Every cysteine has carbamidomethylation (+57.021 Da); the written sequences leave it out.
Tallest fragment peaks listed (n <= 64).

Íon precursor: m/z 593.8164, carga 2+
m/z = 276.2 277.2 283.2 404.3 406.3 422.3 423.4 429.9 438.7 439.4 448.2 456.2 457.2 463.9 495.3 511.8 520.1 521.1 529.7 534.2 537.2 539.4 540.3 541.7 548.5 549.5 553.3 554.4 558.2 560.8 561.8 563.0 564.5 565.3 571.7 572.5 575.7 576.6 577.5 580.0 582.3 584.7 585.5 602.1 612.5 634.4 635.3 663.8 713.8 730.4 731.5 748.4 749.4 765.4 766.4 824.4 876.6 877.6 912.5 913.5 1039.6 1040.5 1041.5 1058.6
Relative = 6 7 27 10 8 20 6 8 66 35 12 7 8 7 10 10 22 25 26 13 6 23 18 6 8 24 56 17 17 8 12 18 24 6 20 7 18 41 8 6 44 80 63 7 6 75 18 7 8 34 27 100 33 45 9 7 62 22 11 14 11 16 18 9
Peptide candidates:
1. FYKNPDFKK [almost certain, 99%]
Modified residues: none | Molecular formula: C58H83N13O14 | Matched intensity: 49% | Backbone bonds with an ion: 7 of 8 | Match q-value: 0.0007 | Protein: Lipoteichoic acid synthase (ltaS, Q99VQ4) | Position in protein: 620-628 | Taxon: Staphylococcus aureus | Measured neutral mass: 1185.618 Da
Fragment annotation: b4++ = 277.2, a2 = 283.2, y3-H2O = 404.3, y3 = 422.3, y3 13C = 423.4, y7++ = 438.7, b4 = 553.3, b4 13C = 554.4, p-H2O++ = 584.7, y5 = 634.4, y5 13C = 635.3, y6 = 748.4, y6 13C = 749.4, b6 = 765.4, b6 13C = 766.4, y7 = 876.6, y7 13C = 877.6, b7 = 912.5, y8 = 1039.6, b8 = 1040.5

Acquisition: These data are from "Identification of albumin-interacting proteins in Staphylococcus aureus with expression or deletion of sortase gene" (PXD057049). Species: Staphylococcus aureus. Sample details: genotype: srtA deletion; treatment: albumin bait; extract: albumin pull-down. Digestion was done with trypsin. Acquired on LTQ Orbitrap Elite with CID. Fragment m/z values are accurate only to about 0.5.